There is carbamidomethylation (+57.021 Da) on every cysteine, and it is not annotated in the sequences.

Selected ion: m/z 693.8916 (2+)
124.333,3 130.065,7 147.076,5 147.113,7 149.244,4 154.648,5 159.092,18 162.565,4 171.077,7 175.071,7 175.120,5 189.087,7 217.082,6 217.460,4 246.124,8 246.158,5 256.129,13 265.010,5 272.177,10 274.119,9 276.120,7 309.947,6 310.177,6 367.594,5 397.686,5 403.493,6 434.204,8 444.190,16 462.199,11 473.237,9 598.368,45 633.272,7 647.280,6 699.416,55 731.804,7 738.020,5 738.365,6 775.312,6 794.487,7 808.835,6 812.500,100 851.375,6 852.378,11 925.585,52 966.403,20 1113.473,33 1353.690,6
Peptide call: TSSWILTPVNIR
Confidence: almost certain, 99%
Modified residues: none
Calculated monoisotopic mass: 1385.7667 Da
Share of listed intensity explained: 61%
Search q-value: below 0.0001
Protein match: DUF4256 domain-containing protein (Fjoh_0481, A5FMR0)
Species: Flavobacterium johnsoniae
Assigned peaks: 147.076 (internal-SS-CO); 159.092 (imm W); 171.077 (b2-H2O); 175.071 (internal-SS); 175.120 (y1); 189.087 (b2); 246.124 (internal-SW-CO); 274.119 (internal-SW); 276.120 (b3); 434.204 (a4); 444.190 (b4-H2O); 462.199 (b4); 598.368 (y5); 699.416 (y6); 794.487 (y7-H2O); 812.500 (y7); 925.585 (y8)

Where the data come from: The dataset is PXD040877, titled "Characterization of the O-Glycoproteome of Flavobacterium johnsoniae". Taxonomy: Flavobacterium johnsoniae UW101. Sample conditions: strain: UW101; extract: SDS-PAGE gel bands, trypsin digest. The enzyme used for digestion was trypsin. Data acquired on Orbitrap Fusion Lumos.